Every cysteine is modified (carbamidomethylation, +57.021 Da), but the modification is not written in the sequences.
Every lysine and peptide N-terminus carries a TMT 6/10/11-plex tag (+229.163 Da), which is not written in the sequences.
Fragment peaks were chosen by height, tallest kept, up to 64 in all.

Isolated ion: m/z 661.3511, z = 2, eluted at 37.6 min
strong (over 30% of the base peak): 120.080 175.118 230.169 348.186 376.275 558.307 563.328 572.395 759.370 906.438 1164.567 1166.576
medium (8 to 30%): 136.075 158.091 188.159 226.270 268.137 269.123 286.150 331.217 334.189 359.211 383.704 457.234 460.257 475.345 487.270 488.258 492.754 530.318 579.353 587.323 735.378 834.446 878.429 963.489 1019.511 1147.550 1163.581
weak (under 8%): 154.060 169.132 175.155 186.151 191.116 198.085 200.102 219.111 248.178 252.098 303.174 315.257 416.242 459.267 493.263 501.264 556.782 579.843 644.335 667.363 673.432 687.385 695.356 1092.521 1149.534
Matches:
1. EEVGDFIQR, 0.99
Mods: only the fixed ones
Calculated mass: 1320.6877 Da
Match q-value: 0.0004
Measured neutral mass: 1320.688 Da
Interpreted peaks:
* 120.080 = immonium F
* 158.091 = y1-NH3
* 175.118 = y1
* 230.169 = whole tag
* 286.150 = y2-NH3
* 303.174 = y2
* 331.217 = a1
* 359.211 = b1
* 460.257 = a2
* 488.258 = b2
* 563.328 = y4
* 587.323 = b3
* 735.378 = y6
* 759.370 = b5
* 834.446 = y7
* 906.438 = b6
* 963.489 = y8
* 1019.511 = b7

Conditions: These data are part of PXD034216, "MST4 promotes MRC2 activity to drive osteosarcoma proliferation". Sample origin: Homo sapiens. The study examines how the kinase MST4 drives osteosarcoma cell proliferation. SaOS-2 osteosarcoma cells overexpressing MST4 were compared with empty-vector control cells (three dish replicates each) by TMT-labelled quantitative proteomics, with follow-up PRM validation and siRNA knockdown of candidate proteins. Protein digestion was performed with trypsin. Setup: Orbitrap Fusion, HCD.